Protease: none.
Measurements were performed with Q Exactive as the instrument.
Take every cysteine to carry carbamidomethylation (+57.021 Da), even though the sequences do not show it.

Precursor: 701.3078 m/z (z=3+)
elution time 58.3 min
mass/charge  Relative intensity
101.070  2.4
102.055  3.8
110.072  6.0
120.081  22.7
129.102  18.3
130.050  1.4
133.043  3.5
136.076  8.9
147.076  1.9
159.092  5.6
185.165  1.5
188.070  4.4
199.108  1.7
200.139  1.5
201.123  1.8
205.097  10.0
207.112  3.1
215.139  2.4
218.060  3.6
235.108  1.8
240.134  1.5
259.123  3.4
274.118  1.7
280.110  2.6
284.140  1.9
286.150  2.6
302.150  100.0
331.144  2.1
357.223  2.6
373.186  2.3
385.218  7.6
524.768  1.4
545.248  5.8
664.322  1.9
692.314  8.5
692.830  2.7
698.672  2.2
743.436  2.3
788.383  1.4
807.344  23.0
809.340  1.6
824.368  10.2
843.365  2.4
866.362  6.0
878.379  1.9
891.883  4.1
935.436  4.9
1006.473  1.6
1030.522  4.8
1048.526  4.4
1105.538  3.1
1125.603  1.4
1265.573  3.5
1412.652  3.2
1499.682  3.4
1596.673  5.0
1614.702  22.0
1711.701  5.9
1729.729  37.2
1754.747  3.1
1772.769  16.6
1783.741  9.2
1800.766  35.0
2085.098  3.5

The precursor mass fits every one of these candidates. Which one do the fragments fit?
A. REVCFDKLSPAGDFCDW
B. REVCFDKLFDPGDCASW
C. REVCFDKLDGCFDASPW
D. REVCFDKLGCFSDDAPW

The peptide is REVCFDKLGCFSDDAPW (D). Counting the matched b and y ions gives 9 for A, 9 for B, 11 for C and 18 for D.

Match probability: 0.99
Interpreted peaks:
Imm-E	102.055
Imm-F	120.081
Imm-C(cam)	133.043
Imm-W	159.092
y1	205.097
internal-FS-CO	207.112
internal-GC	218.060
internal-FS	235.108
y2-H2O	284.140
b2	286.150
y2	302.150
internal-LGC	331.144
a3	357.223
y3	373.186
b3	385.218
b8++	524.768
b4	545.248
a5	664.322
b5	692.314
b6	807.344
b15-H2O++	891.883
b7	935.436
b8-H2O	1030.522
b8	1048.526
b9	1105.538
b10	1265.573
b11	1412.652
b12	1499.682
b13-H2O	1596.673
b13	1614.702
b14-H2O	1711.701
b14	1729.729
a15	1772.769
b15-NH3	1783.741
b15	1800.766